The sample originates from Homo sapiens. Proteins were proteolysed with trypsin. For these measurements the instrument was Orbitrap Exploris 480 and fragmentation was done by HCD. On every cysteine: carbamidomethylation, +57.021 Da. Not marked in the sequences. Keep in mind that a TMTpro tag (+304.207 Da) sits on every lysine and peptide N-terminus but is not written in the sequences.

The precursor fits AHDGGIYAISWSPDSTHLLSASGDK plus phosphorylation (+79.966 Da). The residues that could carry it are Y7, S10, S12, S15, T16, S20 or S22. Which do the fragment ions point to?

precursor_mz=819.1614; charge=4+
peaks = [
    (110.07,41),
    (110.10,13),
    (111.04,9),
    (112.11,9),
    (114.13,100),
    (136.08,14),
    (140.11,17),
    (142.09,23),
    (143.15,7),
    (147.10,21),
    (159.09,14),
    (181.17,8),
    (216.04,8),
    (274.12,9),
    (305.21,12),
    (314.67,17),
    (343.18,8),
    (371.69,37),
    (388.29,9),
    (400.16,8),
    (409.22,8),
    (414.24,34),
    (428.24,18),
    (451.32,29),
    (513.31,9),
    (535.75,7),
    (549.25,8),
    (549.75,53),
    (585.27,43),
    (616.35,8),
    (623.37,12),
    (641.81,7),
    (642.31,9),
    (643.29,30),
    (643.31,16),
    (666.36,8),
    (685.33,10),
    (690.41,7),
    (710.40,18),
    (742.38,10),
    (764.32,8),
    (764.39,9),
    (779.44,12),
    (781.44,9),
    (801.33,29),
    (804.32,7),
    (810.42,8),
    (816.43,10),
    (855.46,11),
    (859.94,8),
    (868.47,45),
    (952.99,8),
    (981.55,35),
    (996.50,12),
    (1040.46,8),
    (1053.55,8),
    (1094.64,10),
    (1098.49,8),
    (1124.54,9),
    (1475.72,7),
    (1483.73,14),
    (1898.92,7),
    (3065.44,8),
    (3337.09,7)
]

Y7 is the site: AHDGGIY[+79.9663]AISWSPDSTHLLSASGDK. b(7)^2+ at 549.75, b(8)^2+ at 585.27 and y(16)^2+ at 996.50 can be matched with the modification on Y7, but not with it on S10. The modification must be on Y7, not on S12, to fit b(7)^2+ at 549.75, b(8)^2+ at 585.27 and y(16)^2+ at 996.50. b(7)^2+ at 549.75, b(8)^2+ at 585.27 and y(16)^2+ at 996.50 can be explained by Y7 but not by S15.

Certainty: 99%
Ion assignments: 110.07 -> H immonium | 136.08 -> Y immonium | 159.09 -> W immonium | 216.04 -> Y(ph) immonium | 274.12 -> internal SW | 305.21 -> tag ion | 314.67 -> b(3)^2+ | 343.18 -> b(4)^2+ | 371.69 -> b(5)^2+ | 428.24 -> b(6)^2+ | 451.32 -> y(1) | 513.31 -> b(2) | 549.75 -> b(7)^2+ | 585.27 -> b(8)^2+ | 616.35 -> y(9)^2+ | 623.37 -> y(3) | 641.81 -> b(9)^2+ | 642.31 -> b(9)^2+ iso1 | 685.33 -> b(10)^2+ | 710.40 -> y(4) | 742.38 -> b(5) | 781.44 -> y(5) | 816.43 -> y(13)^2+ | 855.46 -> b(6) | 859.94 -> y(14)^2+ | 868.47 -> y(6) | 952.99 -> y(15)^2+ | 981.55 -> y(7) | 996.50 -> y(16)^2+ | 1094.64 -> y(8) | 1098.49 -> b(7)